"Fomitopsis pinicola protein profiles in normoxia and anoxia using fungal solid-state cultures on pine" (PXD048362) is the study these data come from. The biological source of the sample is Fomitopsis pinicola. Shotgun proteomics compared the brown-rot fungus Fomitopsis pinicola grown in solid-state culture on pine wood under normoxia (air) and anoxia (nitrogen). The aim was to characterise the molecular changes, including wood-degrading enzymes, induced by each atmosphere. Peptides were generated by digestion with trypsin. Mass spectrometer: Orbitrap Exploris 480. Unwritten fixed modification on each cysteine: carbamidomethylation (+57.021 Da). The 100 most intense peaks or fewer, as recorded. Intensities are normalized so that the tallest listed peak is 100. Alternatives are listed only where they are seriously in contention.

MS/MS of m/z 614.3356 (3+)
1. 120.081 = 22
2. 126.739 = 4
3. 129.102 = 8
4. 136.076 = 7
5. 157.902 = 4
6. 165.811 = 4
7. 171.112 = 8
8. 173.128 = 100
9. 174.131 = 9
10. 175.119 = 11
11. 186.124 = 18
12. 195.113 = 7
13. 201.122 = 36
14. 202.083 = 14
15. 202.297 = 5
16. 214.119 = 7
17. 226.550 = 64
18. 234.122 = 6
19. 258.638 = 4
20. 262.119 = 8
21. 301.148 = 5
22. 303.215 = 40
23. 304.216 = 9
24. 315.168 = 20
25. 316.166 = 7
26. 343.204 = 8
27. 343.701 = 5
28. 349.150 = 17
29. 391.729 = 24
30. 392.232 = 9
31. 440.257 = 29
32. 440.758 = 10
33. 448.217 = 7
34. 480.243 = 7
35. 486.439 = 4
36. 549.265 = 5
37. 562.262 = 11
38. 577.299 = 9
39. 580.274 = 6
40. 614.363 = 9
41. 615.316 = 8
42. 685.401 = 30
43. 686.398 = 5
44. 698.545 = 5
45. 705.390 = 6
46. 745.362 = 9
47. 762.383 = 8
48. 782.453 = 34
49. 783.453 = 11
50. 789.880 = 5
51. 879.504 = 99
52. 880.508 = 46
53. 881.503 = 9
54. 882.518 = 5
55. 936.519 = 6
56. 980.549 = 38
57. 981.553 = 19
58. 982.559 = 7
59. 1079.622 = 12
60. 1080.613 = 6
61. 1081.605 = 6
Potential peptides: {"SLNVSNFVTPPPGLDKR": "firm, 98%"}
Mods: none
Chemical formula: C82H133N23O25
Explained intensity: 80%
Fragment assignments: y1 175.119; y2 303.215; y6 685.401; y6 2+ 343.204; y7 782.453; y7 2+ 391.729; y8 879.504; y8 2+ 440.257; y9 980.549; y10 1079.622; b2 201.122; b3 315.168; b7 762.383; y13-H2O 2+ 705.390; b7-NH3 745.362; a2 173.128; int GL 171.112; int NV-CO 186.124; int PP 195.113; int SN 202.083; int NV 214.119; int NF-CO 234.122; int NF 262.119; int NVS 301.148; int SNF 349.150; int VSNF 448.217; int PPGLD 480.243; int PPPGLD 577.299; immonium F 120.081; a2 isotope 174.131; y2 isotope 304.216; y7 2+ isotope 392.232; y8 2+ isotope 440.758; y7 isotope 783.453; y8 isotope 880.508; y8 2nd isotope 881.503; y9 isotope 981.553; y9 2nd isotope 982.559